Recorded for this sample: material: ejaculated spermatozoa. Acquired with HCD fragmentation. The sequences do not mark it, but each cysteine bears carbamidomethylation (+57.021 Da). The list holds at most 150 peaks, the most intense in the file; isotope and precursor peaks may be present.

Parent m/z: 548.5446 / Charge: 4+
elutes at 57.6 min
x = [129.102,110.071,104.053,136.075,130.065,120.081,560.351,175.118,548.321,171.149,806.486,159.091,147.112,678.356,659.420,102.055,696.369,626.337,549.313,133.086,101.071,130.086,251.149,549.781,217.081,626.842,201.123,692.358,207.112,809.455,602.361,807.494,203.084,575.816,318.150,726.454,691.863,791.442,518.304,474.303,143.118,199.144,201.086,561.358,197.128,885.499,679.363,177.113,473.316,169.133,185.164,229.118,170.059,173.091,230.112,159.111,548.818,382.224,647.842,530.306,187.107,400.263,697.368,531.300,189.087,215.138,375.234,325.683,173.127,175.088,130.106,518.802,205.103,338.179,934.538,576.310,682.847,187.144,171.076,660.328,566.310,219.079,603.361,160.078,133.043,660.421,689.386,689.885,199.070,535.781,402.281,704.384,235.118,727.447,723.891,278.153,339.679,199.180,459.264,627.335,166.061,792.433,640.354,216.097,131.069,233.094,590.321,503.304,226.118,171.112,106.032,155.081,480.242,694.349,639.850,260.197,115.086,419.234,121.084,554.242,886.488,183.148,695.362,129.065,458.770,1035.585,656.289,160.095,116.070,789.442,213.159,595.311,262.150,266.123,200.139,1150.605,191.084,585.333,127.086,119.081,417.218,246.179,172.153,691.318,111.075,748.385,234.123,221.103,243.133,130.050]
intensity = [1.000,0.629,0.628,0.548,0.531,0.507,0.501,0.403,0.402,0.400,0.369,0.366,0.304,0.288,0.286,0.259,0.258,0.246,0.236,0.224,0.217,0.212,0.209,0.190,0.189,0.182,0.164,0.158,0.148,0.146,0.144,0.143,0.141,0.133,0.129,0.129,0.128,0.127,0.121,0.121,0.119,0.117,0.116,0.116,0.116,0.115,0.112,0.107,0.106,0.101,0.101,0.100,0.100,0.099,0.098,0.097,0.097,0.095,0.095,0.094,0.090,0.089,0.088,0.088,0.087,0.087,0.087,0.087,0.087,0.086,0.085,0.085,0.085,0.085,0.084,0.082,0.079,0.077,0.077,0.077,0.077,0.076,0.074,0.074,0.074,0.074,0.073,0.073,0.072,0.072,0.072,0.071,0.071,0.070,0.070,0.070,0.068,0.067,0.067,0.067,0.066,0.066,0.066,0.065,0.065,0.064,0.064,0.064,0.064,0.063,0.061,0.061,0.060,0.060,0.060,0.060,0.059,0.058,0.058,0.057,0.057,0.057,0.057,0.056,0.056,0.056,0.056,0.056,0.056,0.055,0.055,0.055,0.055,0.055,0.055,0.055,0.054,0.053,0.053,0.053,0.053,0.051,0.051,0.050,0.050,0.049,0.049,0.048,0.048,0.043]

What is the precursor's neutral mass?
Evaluating 4 × (m/z − 1.00728) gives 2190.149 Da.

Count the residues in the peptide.
Residues: 20.

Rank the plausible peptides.
LHSVTGTLMTDTQFVSAVKR
Est. probability: 99%

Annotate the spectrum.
{"175.12": "y1 +R", "402.28": "y3 +VK", "473.32": "y4 +A", "560.35": "y5 +S", "659.42": "y6 +V", "806.49": "y7 +F", "934.54": "y8 +Q", "1035.59": "y9 +T", "518.30": "y9++", "1150.61": "y10 +D", "575.82": "y10++", "626.34": "y11++ +T", "691.86": "y12++ +M", "748.39": "y13++ +L", "251.15": "b2 +LH", "338.18": "b3 +S", "595.31": "b6 +VTG", "696.37": "b7 +T", "809.46": "b8 +L", "458.77": "y8-H2O++", "459.26": "y8-NH3++", "682.85": "y12-H2O++", "419.23": "b4-H2O", "678.36": "b7-H2O", "339.68": "b7-H2O++", "791.44": "b8-H2O", "101.07": "Imm-Q", "104.05": "Imm-M", "110.07": "Imm-H", "120.08": "Imm-F", "111.08": "Imm-H 13C", "121.08": "Imm-F 13C", "518.80": "y9++ 13C", "561.36": "y5 13C", "626.84": "y11++ 13C", "660.42": "y6 13C", "679.36": "b7-H2O 13C", "697.37": "b7 13C", "807.49": "y7 13C"}

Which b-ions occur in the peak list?
b2, b3, b6, b7 and b8.

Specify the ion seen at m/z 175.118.
The signal at m/z 175.118 corresponds to y1, namely the last residue (R), charge 1+.

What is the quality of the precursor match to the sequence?
The expected m/z is 548.5439, making the error +1.2 ppm.